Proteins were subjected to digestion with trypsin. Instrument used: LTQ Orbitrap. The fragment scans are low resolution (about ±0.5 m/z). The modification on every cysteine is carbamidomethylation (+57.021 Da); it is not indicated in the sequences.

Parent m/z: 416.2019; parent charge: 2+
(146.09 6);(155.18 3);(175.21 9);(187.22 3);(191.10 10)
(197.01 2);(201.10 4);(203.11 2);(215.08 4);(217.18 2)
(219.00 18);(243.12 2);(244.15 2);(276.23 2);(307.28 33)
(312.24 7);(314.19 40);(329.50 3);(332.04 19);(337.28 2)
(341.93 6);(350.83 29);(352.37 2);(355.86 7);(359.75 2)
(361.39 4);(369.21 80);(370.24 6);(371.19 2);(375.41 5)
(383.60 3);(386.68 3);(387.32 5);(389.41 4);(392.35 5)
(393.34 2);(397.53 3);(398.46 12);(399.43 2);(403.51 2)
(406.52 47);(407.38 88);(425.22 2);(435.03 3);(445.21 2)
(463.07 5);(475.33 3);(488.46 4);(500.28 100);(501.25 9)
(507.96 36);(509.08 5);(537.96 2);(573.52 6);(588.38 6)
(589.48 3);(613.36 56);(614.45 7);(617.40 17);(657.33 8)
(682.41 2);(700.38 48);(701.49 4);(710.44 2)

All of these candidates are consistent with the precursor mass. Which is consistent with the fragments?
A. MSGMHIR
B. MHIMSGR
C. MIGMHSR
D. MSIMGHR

Answer: D

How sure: high, 99%
Identified fragments:
175.21,y1
312.24,y2
369.21,y3
500.28,y4
613.36,y5
307.28,y5 2+
700.38,y6
350.83,y6 2+
219.00,b2
332.04,b3
657.33,b6
682.41,y6-H2O
201.10,b2-H2O
314.19,b3-H2O
445.21,b4-H2O
191.10,a2
407.38,parent-H2O 2+
370.24,y3 13C
501.25,y4 13C
614.45,y5 13C
701.49,y6 13C